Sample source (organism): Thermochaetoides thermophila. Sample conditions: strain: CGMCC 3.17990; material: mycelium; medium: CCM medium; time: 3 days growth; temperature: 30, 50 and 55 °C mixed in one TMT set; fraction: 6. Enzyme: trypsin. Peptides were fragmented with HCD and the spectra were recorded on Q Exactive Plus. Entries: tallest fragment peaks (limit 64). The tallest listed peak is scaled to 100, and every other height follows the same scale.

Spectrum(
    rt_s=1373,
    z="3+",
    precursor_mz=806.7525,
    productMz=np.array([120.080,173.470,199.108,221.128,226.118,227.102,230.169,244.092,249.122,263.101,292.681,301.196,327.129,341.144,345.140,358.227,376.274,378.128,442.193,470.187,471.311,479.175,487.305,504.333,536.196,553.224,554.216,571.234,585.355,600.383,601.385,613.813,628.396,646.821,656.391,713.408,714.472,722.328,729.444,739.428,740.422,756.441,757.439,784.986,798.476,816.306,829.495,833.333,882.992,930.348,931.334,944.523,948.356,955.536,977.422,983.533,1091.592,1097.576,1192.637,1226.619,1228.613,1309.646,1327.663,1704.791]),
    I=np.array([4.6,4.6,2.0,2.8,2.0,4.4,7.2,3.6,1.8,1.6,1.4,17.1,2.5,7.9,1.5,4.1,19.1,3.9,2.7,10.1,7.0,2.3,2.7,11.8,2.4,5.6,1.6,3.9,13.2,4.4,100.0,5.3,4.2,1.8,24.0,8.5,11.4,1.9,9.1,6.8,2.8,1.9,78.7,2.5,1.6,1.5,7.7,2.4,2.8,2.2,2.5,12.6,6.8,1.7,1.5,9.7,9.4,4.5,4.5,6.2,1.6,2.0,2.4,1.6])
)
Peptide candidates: {"(+229.16)-GAINATPENETFDDLPQK(+229.16)": "secure, 99%"}
Chemical formula: C100[13C]8H170N24[15N]2O36; Calculated mass: 2417.2480 Da; Bonds covered: 15 of 17
Ions assigned:
y3 601.385
b6 757.439
b5 656.391
y1 376.274
y3^2 301.196
b4 585.355
y6 944.523
y2 504.333
y4 714.472
int(PENE) 470.187
b8 983.533
y7 1091.592
a6 729.444
int(PEN) 341.144
y5 829.495
cleaved tag 230.169
b3 471.311
b6-H2O 739.428
b10 1226.619
Imm-F 120.080
b9 1097.576
y8 1192.637
int(PE) 227.102
a5 628.396
b2 358.227
int(PENET) 571.234
int(FDD) 378.128
int(EN) 244.092
int(TF-CO) 221.128
int(TPEN) 442.193
y2-NH3 487.305
int(NET-H2O) 327.129
b11 1327.663
int(TFDD) 479.175
int(PQ) 226.118
b11-H2O 1309.646
int(TP) 199.108
int(TF) 249.122
a8 955.536
b14 1704.791
int(FD) 263.101
int(NET) 345.140
y3-NH3^2 292.681